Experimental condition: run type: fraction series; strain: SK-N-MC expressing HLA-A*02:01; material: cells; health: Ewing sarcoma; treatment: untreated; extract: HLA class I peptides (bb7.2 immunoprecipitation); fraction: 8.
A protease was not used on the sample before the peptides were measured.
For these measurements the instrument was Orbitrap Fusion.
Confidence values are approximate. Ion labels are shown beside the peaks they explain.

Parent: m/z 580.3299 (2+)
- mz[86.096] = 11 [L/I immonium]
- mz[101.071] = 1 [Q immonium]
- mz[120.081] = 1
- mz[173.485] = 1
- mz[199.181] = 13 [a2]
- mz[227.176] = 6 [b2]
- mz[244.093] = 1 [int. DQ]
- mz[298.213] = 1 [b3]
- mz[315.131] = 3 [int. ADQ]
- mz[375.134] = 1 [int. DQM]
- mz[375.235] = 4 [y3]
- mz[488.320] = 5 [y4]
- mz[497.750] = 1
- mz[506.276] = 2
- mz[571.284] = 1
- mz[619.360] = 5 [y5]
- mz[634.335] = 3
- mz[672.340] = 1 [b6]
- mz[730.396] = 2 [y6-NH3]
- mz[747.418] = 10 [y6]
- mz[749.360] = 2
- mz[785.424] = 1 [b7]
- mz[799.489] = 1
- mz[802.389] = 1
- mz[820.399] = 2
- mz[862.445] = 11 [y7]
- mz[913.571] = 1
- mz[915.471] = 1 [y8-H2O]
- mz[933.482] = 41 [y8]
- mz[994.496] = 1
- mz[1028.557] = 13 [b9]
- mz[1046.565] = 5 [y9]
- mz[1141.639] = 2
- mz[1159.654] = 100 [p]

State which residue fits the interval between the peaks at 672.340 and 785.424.
The gap is 113.084, which matches leucine or isoleucine (L/I), residue mass 113.084.

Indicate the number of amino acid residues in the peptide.
Peptide length = 10 residues.

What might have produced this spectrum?
LLADQMISRI
Confidence in the match: 0.99